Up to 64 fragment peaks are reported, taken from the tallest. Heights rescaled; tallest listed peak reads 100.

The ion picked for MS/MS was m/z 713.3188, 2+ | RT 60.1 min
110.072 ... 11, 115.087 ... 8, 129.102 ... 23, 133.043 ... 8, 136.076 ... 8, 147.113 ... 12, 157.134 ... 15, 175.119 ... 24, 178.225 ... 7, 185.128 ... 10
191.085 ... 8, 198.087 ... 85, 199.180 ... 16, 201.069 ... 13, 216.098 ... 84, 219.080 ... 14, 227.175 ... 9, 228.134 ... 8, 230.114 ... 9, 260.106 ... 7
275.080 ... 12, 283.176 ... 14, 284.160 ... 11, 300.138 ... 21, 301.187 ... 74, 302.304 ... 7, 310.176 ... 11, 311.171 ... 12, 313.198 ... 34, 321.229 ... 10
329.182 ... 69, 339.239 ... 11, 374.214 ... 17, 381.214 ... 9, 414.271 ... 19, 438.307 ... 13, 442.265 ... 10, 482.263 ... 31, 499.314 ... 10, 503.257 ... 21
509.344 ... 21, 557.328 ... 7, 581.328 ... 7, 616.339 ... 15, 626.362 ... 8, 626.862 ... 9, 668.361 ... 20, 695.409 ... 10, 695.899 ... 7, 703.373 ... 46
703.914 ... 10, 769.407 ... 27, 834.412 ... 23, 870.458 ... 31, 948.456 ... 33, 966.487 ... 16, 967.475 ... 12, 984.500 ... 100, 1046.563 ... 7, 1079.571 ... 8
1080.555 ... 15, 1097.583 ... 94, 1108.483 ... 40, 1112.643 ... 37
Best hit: MSVC(+57.02)NMSIEAGAR
Posterior probability: 0.99
Molecular formula: C55H96N18O20S3
Theoretical neutral mass: 1424.6210 Da
Precursor mass error: +1.4 ppm
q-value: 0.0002
Protein: 3-isopropylmalate dehydratase (A0A0F7SJE7)
Residues the ladder does not order: M1-S2, A10-A12
Peak annotations: 133.04 imm(C(cam)) | 175.12 y1 | 191.09 a2 | 201.07 b2-H2O | 219.08 b2 | 300.14 b3-H2O | 374.21 y4 | 503.26 y5 | 616.34 y6 | 703.37 y7 | 834.41 y8 | 948.46 y9 | 1108.48 y10
Apparently also in the isolation window: GSAIINTTSVTAYK (2+), giving 147.11 y1 | 216.10 b3 | 310.18 y2 | 329.18 b4 | 381.21 y3 | 442.27 b5 | 482.26 y4 | 581.33 y5 | 668.36 y6 | 769.41 y7 | 870.46 y8 | 984.50 y9 | 1097.58 y10

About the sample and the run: The sample was taken from Phaffia rhodozyma. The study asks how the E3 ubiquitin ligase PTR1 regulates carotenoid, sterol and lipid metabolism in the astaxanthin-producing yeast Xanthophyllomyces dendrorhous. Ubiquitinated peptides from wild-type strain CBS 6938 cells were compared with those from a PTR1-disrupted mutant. Recorded for this sample: strain: CBS 6938; genotype: wild type; material: cells; time: 12 h culture; extract: K-ε-GG ubiquitin remnant peptide enrichment. Digestion was done with trypsin. Measured on Q Exactive HF-X (HCD).